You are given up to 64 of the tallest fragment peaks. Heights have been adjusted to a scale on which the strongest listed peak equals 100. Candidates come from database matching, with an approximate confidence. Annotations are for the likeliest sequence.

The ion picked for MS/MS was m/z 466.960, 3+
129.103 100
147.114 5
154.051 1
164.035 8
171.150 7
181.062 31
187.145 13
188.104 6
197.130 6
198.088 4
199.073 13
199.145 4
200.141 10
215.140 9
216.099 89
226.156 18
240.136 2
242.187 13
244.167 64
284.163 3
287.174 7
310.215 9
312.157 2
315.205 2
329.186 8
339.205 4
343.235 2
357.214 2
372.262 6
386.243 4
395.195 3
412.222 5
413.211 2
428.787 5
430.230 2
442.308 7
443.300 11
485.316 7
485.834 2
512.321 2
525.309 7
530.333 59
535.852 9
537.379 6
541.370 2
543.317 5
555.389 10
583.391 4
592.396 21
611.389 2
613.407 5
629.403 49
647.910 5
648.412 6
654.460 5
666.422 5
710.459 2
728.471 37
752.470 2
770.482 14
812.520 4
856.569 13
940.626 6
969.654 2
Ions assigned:
- y1 +K, 147.11
- y2 +P, 244.17
- y3 +K, 372.26
- y4 +A, 443.30
- y5 +S, 530.33
- y6 +V, 629.40
- y6^2, 315.21
- y7 +V, 728.47
- y8 +K, 856.57
- y8^2, 428.79
- y9 +L, 969.65
- y10^2 +T, 535.85
- y11^2 +L, 592.40
- b2 +SQ, 216.10
- b3 +L, 329.19
- b4 +T, 430.23
- b5 +L, 543.32
- b7 +KV, 770.48
- y1-H2O, 129.10
- y2-H2O, 226.16
- y5-H2O, 512.32
- y6-H2O, 611.39
- y7-H2O, 710.46
- y11-H2O^2, 583.39
- y12-NH3^2, 647.91
- b2-H2O, 198.09
- b2-NH3, 199.07
- b3-NH3, 312.16
- b4-H2O, 412.22
- b5-H2O, 525.31
- b7-H2O, 752.47
- a2, 188.10
- internal-VV-CO, 171.15
- internal-LT-CO, 187.15
- internal-LT-H2O, 197.13
- internal-VV, 199.15
- internal-AK, 200.14
- internal-LT, 215.14
- internal-LK, 242.19
- internal-SAK, 287.17
- internal-TLK, 343.24
- internal-VVSA, 357.21
- internal-VSAK, 386.24
- internal-TLKV, 442.31
- y12-NH3^2 isotope, 648.41
Likeliest peptide: SQLTLKVVSAKPK (prob. 99%)
Formula: C63H115N17O18
Intensity explained: 85%
Protein match: NEDD4-like E3 ubiquitin-protein ligase WWP2 (WWP2, O00308)
Observed mass: 1397.858 Da
Order not shown by the fragments: S1-Q2

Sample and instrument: The origin of the sample is Homo sapiens. Protease: trypsin. Frag. method: HCD.